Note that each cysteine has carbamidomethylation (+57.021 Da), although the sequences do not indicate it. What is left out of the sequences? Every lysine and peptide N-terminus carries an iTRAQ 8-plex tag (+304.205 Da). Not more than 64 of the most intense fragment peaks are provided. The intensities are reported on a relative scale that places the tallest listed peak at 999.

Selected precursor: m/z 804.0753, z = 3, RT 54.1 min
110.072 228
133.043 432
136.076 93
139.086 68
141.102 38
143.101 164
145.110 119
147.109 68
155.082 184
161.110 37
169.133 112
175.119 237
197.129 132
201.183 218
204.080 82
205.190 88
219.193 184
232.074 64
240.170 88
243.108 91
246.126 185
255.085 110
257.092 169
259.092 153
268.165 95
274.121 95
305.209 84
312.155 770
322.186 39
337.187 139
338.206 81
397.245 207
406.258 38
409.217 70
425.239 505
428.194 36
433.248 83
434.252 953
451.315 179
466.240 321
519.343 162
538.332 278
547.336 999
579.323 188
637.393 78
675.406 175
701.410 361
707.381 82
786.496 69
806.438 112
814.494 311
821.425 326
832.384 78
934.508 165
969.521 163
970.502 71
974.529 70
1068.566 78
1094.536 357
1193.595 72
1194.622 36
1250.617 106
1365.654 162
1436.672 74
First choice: EIPGICAN[+0.9840]GVCINQIGSFR, probability 0.99
Modifications: deamidation on N8 | Molecular formula: C96[13C]7H168N29[15N]O32S2 | Monoisotopic mass: 2409.2088 Da | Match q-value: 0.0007 | Precursor neutral mass: 2409.204 Da
Labelled peaks:
  133.04 imm(C(cam))
  155.08 int PG
  175.12 y_1+
  204.08 int CA-CO
  232.07 int CA
  243.11 int NQ
  246.13 int IC-CO
  268.17 int IPG
  274.12 int IC
  305.21 tag ion
  322.19 y_2+
  406.26 a_1+
  409.22 y_3+
  428.19 int PGIC
  434.25 b_1+
  466.24 y_4+
  519.34 a_2+
  547.34 b_2+
  579.32 y_5+
  701.41 b_4+
  707.38 y_6+
  786.50 a_5+
  814.49 b_5+
  821.43 y_7+
  934.51 y_8+
  974.53 b_6+
  1094.54 y_9+
  1193.60 y_10+
  1250.62 y_11+
  1365.65 y_12+

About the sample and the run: Proteolysis was carried out with trypsin. Note that the instrument was Q Exactive.